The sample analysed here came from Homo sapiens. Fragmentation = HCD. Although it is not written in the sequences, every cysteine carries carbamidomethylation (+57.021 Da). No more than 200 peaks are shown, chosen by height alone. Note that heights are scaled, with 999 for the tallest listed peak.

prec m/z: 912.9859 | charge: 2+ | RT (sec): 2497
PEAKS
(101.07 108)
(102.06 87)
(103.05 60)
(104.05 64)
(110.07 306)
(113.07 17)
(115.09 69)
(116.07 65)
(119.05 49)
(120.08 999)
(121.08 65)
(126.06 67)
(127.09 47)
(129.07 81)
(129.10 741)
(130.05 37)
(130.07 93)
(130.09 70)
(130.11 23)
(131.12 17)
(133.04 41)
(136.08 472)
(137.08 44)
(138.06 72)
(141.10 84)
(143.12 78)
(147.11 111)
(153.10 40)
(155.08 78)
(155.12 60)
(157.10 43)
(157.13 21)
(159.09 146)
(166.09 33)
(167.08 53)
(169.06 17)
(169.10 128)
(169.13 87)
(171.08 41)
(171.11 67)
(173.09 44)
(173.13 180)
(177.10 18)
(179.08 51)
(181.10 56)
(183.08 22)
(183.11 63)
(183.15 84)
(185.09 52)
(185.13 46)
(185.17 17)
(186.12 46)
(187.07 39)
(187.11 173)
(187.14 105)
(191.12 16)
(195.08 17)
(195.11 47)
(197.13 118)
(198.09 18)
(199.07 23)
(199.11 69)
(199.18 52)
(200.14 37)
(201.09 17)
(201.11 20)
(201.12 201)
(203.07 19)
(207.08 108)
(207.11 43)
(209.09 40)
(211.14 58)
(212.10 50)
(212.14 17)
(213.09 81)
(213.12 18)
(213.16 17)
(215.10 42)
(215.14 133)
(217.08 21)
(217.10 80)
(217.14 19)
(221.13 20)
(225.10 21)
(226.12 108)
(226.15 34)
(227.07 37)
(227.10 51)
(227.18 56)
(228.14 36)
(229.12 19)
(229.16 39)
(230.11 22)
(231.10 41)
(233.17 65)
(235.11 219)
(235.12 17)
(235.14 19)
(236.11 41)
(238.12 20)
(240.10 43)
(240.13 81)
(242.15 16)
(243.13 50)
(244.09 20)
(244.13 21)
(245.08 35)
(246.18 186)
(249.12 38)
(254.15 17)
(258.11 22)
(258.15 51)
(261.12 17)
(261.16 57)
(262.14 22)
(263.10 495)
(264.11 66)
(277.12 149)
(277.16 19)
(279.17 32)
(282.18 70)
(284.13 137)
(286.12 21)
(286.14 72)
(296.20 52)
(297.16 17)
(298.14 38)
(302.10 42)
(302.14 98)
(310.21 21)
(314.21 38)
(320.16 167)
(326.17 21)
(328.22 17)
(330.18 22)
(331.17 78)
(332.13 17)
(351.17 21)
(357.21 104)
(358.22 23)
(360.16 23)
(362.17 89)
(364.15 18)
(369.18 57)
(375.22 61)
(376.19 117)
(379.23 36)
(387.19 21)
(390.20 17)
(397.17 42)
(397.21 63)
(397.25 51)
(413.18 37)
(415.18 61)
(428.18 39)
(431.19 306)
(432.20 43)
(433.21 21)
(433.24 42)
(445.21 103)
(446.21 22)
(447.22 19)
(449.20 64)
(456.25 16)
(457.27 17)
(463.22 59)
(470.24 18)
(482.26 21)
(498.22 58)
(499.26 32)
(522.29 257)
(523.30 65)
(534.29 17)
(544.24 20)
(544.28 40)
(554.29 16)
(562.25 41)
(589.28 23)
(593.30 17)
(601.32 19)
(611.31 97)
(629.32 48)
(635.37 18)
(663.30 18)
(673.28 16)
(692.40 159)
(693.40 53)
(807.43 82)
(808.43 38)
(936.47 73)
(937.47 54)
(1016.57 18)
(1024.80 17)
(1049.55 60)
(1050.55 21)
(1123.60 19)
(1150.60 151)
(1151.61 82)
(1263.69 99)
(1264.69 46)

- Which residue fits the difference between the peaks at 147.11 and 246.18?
  The gap comes to 99.07. The residue that fits is valine (V), residue mass 99.07.

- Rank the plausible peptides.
  * FDVSILTIEDGIFEVK (prob. 99%)

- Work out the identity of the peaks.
    102.06 Imm-E
  120.08 Imm-F
  121.08 Imm-F iso1
  129.10 y1-H2O
  130.09 y1-NH3
  147.11 y1
  229.16 y2-NH3
  235.11 a2
  236.11 a2 iso1
  246.18 y2
  263.10 b2
  264.11 b2 iso1
  284.13 internal-DVS-H2O
  286.14 internal-DGI
  296.20 internal-SIL-H2O
  302.10 internal-EDG
  302.14 internal-DVS
  310.21 internal-ILT-H2O
  314.21 internal-SIL
  328.22 internal-ILT
  357.21 y3-H2O
  358.22 y3-H2O iso1
  362.17 b3
  375.22 y3
  376.19 internal-FEV
  390.20 internal-IFE
  415.18 internal-IEDG
  431.19 b4-H2O
  432.20 b4-H2O iso1
  433.21 internal-DGIF
  447.22 internal-GIFE
  449.20 b4
  457.27 internal-LTIE
  522.29 y4
  523.30 y4 iso1
  544.28 b5-H2O
  635.37 y5
  692.40 y6
  693.40 y6 iso1
  807.43 y7
  808.43 y7 iso1
  936.47 y8
  937.47 y8 iso1
  1049.55 y9
  1050.55 y9 iso1
  1150.60 y10
  1151.61 y10 iso1
  1263.69 y11

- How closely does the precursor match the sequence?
  The m/z calculates to 912.9851, so the error is +0.9 ppm.